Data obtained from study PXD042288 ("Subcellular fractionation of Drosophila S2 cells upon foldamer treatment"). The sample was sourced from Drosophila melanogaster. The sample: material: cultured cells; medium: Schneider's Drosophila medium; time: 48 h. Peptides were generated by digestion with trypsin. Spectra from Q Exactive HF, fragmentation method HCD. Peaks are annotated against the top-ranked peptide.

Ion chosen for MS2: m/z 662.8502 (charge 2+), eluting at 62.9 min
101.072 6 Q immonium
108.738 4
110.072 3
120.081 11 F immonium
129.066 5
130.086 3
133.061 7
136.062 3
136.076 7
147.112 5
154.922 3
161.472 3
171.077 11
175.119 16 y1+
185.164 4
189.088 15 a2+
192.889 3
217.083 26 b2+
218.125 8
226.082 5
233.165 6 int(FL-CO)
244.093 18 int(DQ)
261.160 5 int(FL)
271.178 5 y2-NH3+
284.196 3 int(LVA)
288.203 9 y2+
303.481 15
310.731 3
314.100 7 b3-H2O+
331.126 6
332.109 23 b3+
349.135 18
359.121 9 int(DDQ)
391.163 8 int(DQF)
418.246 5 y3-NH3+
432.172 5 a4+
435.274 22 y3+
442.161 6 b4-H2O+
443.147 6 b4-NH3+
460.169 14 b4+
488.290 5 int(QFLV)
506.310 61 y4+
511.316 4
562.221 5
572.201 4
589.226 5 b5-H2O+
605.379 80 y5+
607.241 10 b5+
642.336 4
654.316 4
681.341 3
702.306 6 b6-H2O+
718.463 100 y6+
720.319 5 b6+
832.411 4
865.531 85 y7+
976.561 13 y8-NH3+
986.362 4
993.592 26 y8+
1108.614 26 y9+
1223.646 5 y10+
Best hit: TDDQFLVAFLR - 0.99
Modifications: none; Formula: C61H93N15O18; Monoisotopic mass: 1323.6823 Da; Bonds covered: 10 of 10; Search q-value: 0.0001; Protein: SD04017p (Dmel\CG1902, Q7K1M4); Species: Drosophila melanogaster; Measured neutral mass: 1323.686 Da